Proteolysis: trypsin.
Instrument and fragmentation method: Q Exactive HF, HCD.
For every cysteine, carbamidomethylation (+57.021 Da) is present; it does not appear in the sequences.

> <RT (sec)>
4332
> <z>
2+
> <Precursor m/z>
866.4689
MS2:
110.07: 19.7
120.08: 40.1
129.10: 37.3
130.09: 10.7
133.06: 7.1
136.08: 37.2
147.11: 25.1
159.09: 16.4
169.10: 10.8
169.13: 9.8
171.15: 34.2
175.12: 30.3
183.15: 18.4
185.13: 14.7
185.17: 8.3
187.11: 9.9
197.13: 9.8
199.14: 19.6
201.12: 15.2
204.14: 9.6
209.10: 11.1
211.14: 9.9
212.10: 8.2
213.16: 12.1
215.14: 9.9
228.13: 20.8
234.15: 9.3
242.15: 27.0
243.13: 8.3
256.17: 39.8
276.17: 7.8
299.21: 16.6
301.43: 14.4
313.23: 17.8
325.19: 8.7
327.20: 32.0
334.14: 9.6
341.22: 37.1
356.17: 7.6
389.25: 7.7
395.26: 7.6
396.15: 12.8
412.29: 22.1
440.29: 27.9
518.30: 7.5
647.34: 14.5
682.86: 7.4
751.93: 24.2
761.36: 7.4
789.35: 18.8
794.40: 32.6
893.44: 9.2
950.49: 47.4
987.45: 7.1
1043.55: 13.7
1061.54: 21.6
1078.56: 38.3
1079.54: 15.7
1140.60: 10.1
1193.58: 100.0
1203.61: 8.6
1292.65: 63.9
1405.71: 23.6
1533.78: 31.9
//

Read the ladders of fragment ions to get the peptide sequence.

The precursor is at m/z 866.4689, its charge is 2+, and its neutral mass is 1730.923 Da.

With water plus a proton (19.018) as the starting point, the y ladder from the C-terminus reads:
y1 175.12: +156.10 = R
y2 276.17: +101.05 = T
y3 389.25: +113.08 = L/I
y4 518.30: +129.05 = E
y5 647.34: +129.04 = E
y6 794.40: +147.06 = F
y(n) 950.49: +156.09 = a gap that may be R, or G + V (this step gives no order)
y(n) 1078.56: +128.07 = Q
y(n) 1193.58: +115.02 = D
y(n) 1292.65: +99.07 = V
y(n) 1533.78: +241.13 = a gap that may be L/I + Q (this step gives no order)
MH+ exceeds the last y ion by 198.15, corresponding to a mass that would fit V + V

b fragments, read from the N-terminus, starting with one proton (1.007):
b2 199.14: +198.13 = a mass that would fit V + V
b3 256.17: +57.03 = G
b4 327.20: +71.03 = A
b5 440.29: +113.09 = L/I

So far the sequence reads <198.13>GALVDQ<156.09>FEELTR, with masses in place of the unread parts. Leu and Ile weigh the same, so both are written L.

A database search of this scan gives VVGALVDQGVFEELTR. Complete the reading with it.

VV accounts for the 198.13 gap (calc. 198.137).
GV accounts for the 156.09 gap (calc. 156.090).
The peptide's calculated mass is 1730.920 Da.

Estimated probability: 99%
Explained peaks:
ion	m/z
y10	1193.58
y11	1292.65
y8	950.49
immonium F	120.08
b3	256.17
y9	1078.56
int(VGAL)	341.22
a2	171.15
y6	794.40
b4	327.20
y14	1533.78
y1	175.12
b5	440.29
int(GAL)	242.15
a5	412.29
y9-NH3	1061.54
int(VGA)	228.13
b2	199.14
a4	299.21
int(AL)	185.13
y5	647.34
int(LV)	213.16
int(LT)	215.14
int(LT-H2O)	197.13
int(EL)	243.13
int(LV-CO)	185.17
y2	276.17
y3	389.25
y4	518.30